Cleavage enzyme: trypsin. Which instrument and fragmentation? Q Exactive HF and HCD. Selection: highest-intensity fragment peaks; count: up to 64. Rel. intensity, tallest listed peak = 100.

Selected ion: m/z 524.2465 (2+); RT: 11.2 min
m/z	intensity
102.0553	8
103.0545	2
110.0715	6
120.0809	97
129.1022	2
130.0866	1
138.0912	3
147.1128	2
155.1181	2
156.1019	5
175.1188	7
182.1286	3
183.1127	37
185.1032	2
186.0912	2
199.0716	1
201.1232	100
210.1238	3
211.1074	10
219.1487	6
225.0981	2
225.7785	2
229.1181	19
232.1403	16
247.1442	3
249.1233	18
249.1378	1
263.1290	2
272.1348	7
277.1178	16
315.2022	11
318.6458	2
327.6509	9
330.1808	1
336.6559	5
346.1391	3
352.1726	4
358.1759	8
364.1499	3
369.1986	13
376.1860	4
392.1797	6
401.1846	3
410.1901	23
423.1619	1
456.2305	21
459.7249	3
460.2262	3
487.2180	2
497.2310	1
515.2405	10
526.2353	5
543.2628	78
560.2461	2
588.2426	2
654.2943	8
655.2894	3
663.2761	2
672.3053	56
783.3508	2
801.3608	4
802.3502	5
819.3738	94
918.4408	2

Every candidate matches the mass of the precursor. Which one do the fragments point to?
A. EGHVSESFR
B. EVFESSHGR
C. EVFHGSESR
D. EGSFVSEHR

B, i.e. EVFESSHGR. Totals of matched b and y ions: 3 for A, 14 for B, 9 for C and 3 for D.

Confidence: 99%
Peak labels:
102.0553	a1
110.0715	immonium H
120.0809	immonium F
175.1188	y1
201.1232	a2
211.1074	b2-H2O
219.1487	int. VF-CO
225.0981	int. SH
229.1181	b2
232.1403	y2
247.1442	int. VF
249.1233	int. FE-CO
263.1290	y5-H2O 2+
272.1348	y5 2+
277.1178	int. FE
327.6509	y6-H2O 2+
336.6559	y6 2+
346.1391	int. FES-H2O
352.1726	y3-NH3
358.1759	b3-H2O
364.1499	int. FES
369.1986	y3
376.1860	b3
401.1846	y7-H2O 2+
410.1901	y7 2+
456.2305	y4
459.7249	y8 2+
460.2262	y8 2+ isotope
487.2180	b4-H2O
515.2405	precursor-H2O 2+
526.2353	y5-NH3
543.2628	y5
654.2943	y6-H2O
672.3053	y6
801.3608	y7-H2O
802.3502	y7-NH3
819.3738	y7
918.4408	y8